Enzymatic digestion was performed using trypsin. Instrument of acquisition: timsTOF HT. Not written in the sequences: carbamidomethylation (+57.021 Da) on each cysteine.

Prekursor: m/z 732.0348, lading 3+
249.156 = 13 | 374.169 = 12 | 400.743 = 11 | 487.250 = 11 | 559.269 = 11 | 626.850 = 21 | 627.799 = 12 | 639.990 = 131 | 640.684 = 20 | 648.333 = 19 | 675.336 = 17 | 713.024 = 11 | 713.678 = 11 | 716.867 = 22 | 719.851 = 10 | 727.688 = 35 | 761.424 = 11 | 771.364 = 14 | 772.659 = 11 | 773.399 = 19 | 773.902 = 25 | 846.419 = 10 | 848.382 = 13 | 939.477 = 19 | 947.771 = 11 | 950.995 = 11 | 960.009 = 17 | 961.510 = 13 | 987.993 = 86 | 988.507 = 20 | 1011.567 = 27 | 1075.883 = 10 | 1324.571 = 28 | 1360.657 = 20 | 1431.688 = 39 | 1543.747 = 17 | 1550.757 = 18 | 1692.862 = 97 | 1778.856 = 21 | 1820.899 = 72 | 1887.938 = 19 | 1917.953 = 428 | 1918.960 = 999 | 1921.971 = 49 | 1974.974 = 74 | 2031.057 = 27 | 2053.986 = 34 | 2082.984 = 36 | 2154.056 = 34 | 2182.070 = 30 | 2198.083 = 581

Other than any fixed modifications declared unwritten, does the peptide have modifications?
No, none to report.

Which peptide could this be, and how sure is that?
YLPEFIALRDQYDFFTR - fairly high

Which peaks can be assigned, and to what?
848.382 y6; 1360.657 y10; 1431.688 y11; 846.419 y13²⁺; 1820.899 y14; 1917.953 y15; 639.990 y15³⁺; 2031.057 y16; 1918.960 b15; 249.156 a2; 374.169 int(PEF)